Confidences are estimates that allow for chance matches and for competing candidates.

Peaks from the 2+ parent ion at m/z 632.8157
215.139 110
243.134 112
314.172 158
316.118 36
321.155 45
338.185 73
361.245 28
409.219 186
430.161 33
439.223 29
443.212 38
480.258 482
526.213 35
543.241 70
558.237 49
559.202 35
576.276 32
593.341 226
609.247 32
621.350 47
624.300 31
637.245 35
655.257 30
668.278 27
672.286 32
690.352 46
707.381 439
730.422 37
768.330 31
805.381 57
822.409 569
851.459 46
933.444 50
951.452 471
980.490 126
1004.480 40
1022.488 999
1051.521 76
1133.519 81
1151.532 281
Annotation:
- a2, 215.139
- b2, 243.134
- b3, 314.172
- y2-17, 321.155
- y2, 338.185
- y3, 409.219
- b4, 443.212
- y4, 480.258
- b5, 558.237
- y10^2+, 576.276
- y5, 593.341
- p-17^2+, 624.300
- b6-17, 655.257
- b6, 672.286
- y6-17, 690.352
- y6, 707.381
- b7-17, 768.330
- y7-17, 805.381
- y7, 822.409
- y8-18, 933.444
- y8, 951.452
- y9-18, 1004.480
- y9, 1022.488
- y10-18, 1133.519
- y10, 1151.532
Suggested sequence: LEAEN(+0.98)NLAAYR, probability 99%
Calculated mass: 1263.6095 Da; Explained intensity: 87%; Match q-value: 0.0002; Source protein: Glial fibrillary acidic protein (GFAP, P14136); Residues the ladder does not order: Y10-R11

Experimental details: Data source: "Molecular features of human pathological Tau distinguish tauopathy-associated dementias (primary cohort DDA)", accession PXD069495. Species: Homo sapiens. Sample conditions: material: cerebral cortex; clinical group: chronic traumatic encephalopathy; extract: sarkosyl-insoluble fraction. For digestion, trypsin was used. The instrument was timsTOF Pro.